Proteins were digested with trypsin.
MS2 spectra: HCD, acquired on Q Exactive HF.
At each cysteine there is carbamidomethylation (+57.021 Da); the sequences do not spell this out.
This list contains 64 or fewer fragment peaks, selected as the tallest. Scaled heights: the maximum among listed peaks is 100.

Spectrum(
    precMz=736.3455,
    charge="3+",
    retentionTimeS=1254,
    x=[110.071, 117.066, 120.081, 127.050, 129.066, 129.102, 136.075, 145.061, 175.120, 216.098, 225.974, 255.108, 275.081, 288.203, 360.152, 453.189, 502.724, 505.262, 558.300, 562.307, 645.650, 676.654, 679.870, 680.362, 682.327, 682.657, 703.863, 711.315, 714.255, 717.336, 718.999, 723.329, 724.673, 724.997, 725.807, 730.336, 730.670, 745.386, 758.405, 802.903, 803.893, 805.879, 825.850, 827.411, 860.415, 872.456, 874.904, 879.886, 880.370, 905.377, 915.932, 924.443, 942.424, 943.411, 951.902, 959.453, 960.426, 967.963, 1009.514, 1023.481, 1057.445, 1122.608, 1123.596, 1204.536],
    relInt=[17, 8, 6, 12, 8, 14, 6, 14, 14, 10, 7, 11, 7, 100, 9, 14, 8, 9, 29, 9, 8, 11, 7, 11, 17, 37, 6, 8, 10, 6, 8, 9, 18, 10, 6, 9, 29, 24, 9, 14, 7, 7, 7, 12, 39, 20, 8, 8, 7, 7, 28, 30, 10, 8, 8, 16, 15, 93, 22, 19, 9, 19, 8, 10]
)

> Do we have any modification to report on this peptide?
No, none.

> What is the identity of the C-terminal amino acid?
The residue is arginine (R).

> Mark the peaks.
175.12 -> y1+, 288.20 -> y2+, 758.41 -> y6+, 872.46 -> y7+, 1009.51 -> y8+, 505.26 -> y8++, 1122.61 -> y9+, 679.87 -> y11++, 745.39 -> y12++, 802.90 -> y13++, 860.42 -> y14++, 924.44 -> y15++, 967.96 -> y16++, 717.34 -> y18+++, 145.06 -> b2+, 360.15 -> b4+, 960.43 -> b17++, 915.93 -> y15-NH3++, 959.45 -> y16-NH3++, 1023.48 -> y17-NH3++, 127.05 -> b2-H2O+, 255.11 -> b3-H2O+, 951.90 -> b17-NH3++, 117.07 -> a2+, 730.34 -> precursor-H2O+++, 730.67 -> precursor-NH3+++, 216.10 -> int(SQ), 110.07 -> immonium H

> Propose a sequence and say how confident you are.
GSQSQDDMHVIHNNQLDLR
Estimated confidence: confident